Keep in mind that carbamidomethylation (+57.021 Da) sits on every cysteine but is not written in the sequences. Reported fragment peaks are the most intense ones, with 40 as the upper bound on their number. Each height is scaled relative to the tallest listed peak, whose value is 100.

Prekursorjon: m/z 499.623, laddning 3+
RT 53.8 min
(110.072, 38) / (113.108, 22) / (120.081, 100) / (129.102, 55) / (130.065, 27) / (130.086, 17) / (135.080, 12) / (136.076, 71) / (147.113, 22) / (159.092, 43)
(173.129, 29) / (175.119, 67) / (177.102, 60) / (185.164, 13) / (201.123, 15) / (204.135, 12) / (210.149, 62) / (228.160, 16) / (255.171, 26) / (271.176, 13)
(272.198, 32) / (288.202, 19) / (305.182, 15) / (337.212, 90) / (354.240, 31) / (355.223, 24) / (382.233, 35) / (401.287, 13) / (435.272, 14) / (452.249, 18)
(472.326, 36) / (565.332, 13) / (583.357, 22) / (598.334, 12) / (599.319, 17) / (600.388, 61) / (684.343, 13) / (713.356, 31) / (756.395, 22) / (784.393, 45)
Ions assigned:
175.119 → y1
271.176 → y2-NH3
288.202 → y2
401.287 → y3
472.326 → y4
583.357 → y5-NH3
599.319 → b5
600.388 → y5
713.356 → b6
756.395 → a7
784.393 → b7
Assignment: LREAENALQALLR (99%)
Modified residues: none; Elemental formula: C64H113N21O20; Theoretical neutral mass: 1495.8471 Da; Share of listed intensity explained: 27%; Bonds covered: 8 of 12; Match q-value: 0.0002; Stretches of unproven order: L1-E5

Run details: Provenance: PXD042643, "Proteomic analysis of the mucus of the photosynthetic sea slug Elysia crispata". The sample analysed here came from Elysia crispata. Enzymatic digestion was performed using trypsin. MS2 spectra: HCD, acquired on Q Exactive.